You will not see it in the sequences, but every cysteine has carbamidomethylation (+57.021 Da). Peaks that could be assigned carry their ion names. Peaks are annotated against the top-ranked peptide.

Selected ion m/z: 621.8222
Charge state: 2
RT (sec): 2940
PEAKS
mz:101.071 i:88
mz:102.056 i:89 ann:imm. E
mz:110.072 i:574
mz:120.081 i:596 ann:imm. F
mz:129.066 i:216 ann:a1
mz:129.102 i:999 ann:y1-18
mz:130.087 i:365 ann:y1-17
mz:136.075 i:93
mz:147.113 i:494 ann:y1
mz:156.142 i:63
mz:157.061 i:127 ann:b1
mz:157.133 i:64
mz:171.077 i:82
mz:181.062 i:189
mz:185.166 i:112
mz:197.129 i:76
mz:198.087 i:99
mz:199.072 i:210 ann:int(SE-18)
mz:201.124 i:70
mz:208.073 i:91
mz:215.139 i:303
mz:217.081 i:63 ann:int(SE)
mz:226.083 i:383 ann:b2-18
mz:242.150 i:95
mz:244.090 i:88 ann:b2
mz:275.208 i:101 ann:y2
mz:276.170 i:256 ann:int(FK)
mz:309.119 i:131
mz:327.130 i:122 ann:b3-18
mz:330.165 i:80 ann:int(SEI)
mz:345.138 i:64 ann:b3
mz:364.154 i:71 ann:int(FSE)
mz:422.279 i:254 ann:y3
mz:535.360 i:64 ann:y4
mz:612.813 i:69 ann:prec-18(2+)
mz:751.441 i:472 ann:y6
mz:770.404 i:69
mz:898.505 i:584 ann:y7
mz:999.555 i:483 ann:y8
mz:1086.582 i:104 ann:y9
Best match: [Acetyl]-NSTFSEIFKK (highly likely, 90%)
Modified residues: acetylation on the N-terminus; Bonds covered: 8 of 9; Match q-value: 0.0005; Protein: Transketolase (TKT, P29401); Precursor neutral mass: 1241.630 Da; Residues whose order the peaks leave open: S5-E6

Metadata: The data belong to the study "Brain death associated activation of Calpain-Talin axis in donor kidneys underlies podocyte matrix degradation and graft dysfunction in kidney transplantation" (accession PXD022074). The sample analysed here came from Homo sapiens. Conditions of this sample: run type: fraction series; material: kidney cortex biopsy, pooled; fraction: gel slice 11. The digest was prepared with trypsin. Instrument used: Q Exactive HF.